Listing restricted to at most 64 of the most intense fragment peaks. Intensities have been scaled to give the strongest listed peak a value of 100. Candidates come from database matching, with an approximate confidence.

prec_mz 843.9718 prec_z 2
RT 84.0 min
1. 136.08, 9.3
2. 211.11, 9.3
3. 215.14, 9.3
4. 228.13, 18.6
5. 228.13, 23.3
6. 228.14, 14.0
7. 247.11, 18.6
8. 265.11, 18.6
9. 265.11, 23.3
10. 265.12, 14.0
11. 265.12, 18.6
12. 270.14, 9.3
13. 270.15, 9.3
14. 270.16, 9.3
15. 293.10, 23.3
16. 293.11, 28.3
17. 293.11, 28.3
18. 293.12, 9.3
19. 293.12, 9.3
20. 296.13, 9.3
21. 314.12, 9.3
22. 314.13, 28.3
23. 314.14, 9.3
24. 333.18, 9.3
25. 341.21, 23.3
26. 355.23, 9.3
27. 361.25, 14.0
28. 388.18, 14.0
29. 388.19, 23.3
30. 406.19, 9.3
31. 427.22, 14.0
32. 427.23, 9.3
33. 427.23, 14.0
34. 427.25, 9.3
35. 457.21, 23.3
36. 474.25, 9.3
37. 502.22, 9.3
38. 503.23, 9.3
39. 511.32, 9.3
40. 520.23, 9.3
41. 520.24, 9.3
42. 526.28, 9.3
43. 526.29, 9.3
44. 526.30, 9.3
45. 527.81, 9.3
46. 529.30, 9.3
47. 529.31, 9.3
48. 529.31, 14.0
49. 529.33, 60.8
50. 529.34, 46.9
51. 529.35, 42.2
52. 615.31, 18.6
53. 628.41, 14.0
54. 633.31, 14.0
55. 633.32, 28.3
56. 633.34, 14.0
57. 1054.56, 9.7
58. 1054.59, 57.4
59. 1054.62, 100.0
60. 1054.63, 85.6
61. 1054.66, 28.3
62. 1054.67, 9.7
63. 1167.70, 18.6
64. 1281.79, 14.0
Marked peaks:
- 361.25: y3+
- 529.33: y5+
- 628.41: y6+
- 1054.62: y10+
- 527.81: y10++
- 1167.70: y11+
- 293.11: b2+
- 520.24: b4+
- 633.32: b5+
- 511.32: y5-H2O+
- 427.25: y8-NH3++
- 388.19: b3-H2O+
- 615.31: b5-H2O+
- 265.12: a2+
- 270.15: int. PAT
- 314.13: int. PSE
- 526.29: int. PSEIV
- 136.08: imm Y
Putative IDs:
- EYLNLPSEIVPATLK: probable, 90%
Modifications: none
Calculated monoisotopic mass: 1685.9240 Da
Bonds covered: 6 of 14
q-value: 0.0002
Precursor neutral mass: 1685.929 Da
Residues the ladder does not order: E1-Y2, L3-N4, P6-I9, P11-A12, T13-K15

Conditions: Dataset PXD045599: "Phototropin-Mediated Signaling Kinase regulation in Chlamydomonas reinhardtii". The sample comes from Chlamydomonas reinhardtii. The proteins were cleaved with trypsin. For these measurements the instrument was TripleTOF 5600.